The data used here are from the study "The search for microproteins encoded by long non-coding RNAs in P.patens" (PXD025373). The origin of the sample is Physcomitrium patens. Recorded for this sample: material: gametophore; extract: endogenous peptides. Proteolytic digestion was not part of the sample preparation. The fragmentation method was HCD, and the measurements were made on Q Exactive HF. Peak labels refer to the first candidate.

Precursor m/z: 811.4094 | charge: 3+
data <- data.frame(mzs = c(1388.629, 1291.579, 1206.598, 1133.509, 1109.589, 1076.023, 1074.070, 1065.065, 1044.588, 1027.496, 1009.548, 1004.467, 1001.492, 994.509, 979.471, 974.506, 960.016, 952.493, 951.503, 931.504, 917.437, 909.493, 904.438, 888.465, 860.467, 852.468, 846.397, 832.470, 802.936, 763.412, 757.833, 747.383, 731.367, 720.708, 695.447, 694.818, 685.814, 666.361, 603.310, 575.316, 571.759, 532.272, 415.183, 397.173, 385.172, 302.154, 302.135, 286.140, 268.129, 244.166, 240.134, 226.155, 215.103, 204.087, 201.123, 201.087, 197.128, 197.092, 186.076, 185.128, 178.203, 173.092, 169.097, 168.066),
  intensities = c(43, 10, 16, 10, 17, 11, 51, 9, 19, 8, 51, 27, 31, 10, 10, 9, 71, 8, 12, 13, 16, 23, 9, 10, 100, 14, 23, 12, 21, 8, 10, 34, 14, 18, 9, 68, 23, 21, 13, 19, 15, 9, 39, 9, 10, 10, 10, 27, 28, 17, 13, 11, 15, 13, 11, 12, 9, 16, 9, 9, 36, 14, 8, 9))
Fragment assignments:
y4: 532.272
y5: 603.310
y6: 731.367
y7: 846.397
y8: 917.437
y9: 1004.467
y10: 1133.509
y12: 1291.579
y13: 1388.629
y13(2+): 694.818
y20(2+): 1027.496
y21(2+): 1076.023
b2: 185.128
b10: 931.504
b11: 1044.588
y13-H2O(2+): 685.814
int(PGTE): 385.172
Peptide: LAPPPPPFGGLPGTESADQARELD
P(correct): 99%
Other possibilities: none in contention
PTMs: none | Molecular formula: C108H166N28O36 | Monoisotopic mass: 2431.2020 Da | Share of listed intensity explained: 26% | Cleavages seen: 13 of 23 | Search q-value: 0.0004 | Protein's organism: Physcomitrium patens | Measured neutral mass: 2431.206 Da | Residues the ladder does not order: L1-A2, P5-G10, G13-T14, R21-D24